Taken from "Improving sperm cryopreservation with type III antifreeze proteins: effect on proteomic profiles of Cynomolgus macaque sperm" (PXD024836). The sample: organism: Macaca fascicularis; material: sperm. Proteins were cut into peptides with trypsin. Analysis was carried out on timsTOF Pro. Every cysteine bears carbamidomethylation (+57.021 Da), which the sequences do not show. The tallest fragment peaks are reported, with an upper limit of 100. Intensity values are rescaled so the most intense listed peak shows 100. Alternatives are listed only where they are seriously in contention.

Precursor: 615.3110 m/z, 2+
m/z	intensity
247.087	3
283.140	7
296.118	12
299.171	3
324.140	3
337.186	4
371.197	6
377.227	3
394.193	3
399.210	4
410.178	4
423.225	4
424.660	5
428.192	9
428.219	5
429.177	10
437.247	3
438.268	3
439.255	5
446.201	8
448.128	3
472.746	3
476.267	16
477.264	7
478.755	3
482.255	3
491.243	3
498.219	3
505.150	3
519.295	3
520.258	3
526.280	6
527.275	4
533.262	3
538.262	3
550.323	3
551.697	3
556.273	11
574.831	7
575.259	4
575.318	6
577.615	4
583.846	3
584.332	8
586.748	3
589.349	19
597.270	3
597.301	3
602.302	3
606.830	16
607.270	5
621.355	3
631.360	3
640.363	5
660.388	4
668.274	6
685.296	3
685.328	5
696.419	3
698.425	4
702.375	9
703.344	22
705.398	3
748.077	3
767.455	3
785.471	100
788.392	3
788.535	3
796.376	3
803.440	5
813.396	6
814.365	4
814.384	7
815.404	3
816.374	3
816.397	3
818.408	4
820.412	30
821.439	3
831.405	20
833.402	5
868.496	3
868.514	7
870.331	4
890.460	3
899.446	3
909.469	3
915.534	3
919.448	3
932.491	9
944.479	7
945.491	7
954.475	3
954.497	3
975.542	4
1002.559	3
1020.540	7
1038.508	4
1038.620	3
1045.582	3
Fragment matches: y3 371.20 | y4 428.22 | y5 556.27 | y6 703.34 | y7 831.41 | y8 944.48 | y8^2 472.75 | b5 527.28 | y5-H2O 538.26 | y6-H2O 685.33 | y7-H2O 813.40 | y7-NH3 814.38 | b10-H2O^2 533.26 | y8 M+1 945.49
Proposed sequence: GDLLQFQGSHK (prob. 0.99)
Calculated monoisotopic mass: 1228.6200 Da | Mass error: -10.2 ppm | Observed mass: 1228.607 Da | Residues the ladder does not order: G1-L3, S9-K11